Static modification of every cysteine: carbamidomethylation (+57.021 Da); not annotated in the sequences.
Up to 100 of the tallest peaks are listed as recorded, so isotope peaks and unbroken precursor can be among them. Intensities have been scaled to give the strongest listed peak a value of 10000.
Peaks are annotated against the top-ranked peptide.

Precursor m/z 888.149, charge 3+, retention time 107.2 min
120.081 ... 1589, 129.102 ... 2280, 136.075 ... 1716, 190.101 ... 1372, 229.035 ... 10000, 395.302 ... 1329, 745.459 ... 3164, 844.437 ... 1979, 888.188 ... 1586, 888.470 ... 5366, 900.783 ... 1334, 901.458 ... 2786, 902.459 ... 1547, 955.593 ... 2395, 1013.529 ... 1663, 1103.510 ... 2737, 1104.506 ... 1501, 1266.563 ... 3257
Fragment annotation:
y8	844.437
y9 +G	901.458
y11 +SD	1103.510
y12 +Y	1266.563
b7	745.459
b9 +PI	955.593
imm. F	120.081
imm. Y	136.075
y9 isotope	902.459
y11 isotope	1104.506
Candidate: KTAAFLLPILSQIYSDGPGEALRAM
P(correct): 90%
Alternative assignments: none close
Monoisotopic mass: 2661.4200 Da
Share of listed intensity explained: 48%
Bonds covered: 6 of 24
Organism: Homo sapiens
Precursor neutral mass: 2661.425 Da
Residues whose order the peaks leave open: K1-L7, P8-I9, L10-I13, S15-D16, P18-M25

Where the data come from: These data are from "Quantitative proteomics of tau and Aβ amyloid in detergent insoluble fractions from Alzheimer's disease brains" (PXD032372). This sample is of Homo sapiens origin. The peptides result from digestion with Lys-N. Instrument and fragmentation method: Orbitrap Eclipse, HCD.